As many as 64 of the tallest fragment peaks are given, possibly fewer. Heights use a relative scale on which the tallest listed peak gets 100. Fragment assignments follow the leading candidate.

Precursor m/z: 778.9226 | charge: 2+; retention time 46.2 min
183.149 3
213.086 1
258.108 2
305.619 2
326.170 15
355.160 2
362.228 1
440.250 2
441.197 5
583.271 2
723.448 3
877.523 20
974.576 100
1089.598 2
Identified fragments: 723.45 (y6), 877.52 (y8 +PG), 974.58 (y9 +P), 1089.60 (y10 +D), 258.11 (b3 +AAD), 355.16 (b4 +P), 583.27 (b6 +ID), 213.09 (int. DP), 326.17 (int. DPI), 441.20 (int. DPID)
Suggested sequence: AADPIDPPGPPAK[Acetyl]IR [90%]
Mods: acetylation on K13
Formula: C70H113N19O21
Monoisotopic mass: 1555.8358 Da
Share of listed intensity explained: 95%
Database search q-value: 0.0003
Protein match: Titin (Ttn, A2ASS6)
Observed mass: 1555.831 Da
Residues the ladder does not order: A1-D3, P8-G9, P10-R15

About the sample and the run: Sample source (organism): Mus musculus. The peptides come from proteins digested with trypsin. Data were collected on Q Exactive.